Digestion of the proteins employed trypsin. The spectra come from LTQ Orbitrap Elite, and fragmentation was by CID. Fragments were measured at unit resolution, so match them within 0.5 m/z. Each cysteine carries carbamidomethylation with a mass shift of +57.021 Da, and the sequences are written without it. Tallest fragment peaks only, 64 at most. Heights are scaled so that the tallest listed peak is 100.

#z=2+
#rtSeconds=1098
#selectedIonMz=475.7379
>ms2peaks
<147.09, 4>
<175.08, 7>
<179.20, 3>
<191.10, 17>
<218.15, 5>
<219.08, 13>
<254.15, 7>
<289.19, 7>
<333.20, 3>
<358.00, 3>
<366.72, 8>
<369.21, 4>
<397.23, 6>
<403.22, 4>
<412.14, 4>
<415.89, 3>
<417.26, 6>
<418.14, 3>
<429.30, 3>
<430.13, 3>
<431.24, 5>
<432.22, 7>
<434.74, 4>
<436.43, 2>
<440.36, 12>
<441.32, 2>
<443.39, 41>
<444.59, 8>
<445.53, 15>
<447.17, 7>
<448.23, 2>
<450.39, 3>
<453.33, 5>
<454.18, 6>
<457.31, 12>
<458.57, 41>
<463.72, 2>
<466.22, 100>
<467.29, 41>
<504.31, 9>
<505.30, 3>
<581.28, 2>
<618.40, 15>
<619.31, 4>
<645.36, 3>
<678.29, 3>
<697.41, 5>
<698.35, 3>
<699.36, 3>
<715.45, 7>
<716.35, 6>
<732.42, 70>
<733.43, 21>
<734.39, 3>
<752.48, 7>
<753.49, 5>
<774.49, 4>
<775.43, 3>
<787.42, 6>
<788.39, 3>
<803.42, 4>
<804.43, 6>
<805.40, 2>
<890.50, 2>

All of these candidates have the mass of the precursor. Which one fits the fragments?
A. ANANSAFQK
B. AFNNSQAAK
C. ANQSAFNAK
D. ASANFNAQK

AFNNSQAAK, listed as B. A count of matched b and y ions gives 4 for A, 13 for B, 6 for C and 3 for D.

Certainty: confident
Interpreted peaks:
y1	147.09
y2	218.15
y3	289.19
y4	417.26
y5	504.31
y6	618.40
y7	732.42
y8++	440.36
b2	219.08
b3	333.20
b4	447.17
b8	804.43
b4-H2O	429.30
b4-NH3	430.13
b6-NH3	645.36
b8-NH3	787.42
a2	191.10
b4 isotope	448.23
y5 isotope	505.30
y6 isotope	619.31
b8-NH3 isotope	788.39
b8 isotope	805.40